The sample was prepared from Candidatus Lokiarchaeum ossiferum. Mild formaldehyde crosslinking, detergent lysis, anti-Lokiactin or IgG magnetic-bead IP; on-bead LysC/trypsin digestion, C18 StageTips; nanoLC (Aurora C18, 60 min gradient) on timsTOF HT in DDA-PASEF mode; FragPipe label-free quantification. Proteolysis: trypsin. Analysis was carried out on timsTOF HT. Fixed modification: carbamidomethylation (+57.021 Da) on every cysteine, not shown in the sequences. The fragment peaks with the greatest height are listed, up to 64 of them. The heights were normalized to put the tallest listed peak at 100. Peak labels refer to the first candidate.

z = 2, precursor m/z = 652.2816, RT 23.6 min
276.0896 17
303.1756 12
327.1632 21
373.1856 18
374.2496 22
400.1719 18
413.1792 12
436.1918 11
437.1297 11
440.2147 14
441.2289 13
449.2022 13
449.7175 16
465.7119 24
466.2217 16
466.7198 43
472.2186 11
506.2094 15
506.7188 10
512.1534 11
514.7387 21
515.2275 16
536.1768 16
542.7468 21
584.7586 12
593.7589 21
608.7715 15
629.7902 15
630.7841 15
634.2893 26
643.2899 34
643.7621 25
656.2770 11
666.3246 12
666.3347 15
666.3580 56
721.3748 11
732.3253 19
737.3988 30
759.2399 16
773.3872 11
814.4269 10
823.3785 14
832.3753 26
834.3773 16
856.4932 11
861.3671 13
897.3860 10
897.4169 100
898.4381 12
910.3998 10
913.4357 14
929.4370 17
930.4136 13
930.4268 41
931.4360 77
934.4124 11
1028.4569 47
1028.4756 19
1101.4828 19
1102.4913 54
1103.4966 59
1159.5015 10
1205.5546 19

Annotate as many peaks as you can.
374.2496 [y3 +ARK]; 666.3580 [y5 +YE]; 737.3988 [y6 +A]; 897.4169 [y7 +C]; 1028.4569 [y8 +M]; 514.7387 [y8++]; 1159.5015 [y9 +M]; 608.7715 [y10++ +G]; 440.2147 [y7-H2O++]; 643.2899 [precursor-H2O++]; 643.7621 [precursor-NH3++]

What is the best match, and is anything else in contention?
  SGMMCAYEARK - 0.99

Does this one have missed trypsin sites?
1; cleavage was missed after R10.

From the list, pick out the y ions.
y3, y5, y6, y7, y8, y9 and y10.

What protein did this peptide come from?
L-erythro-3,5-diaminohexanoate dehydrogenase N-terminal domain-containing protein (NEF87_002591, A0ABY6HUP6), residues 198 to 208.

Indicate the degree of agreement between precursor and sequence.
Theory gives m/z 652.2832; the error is then -2.5 ppm.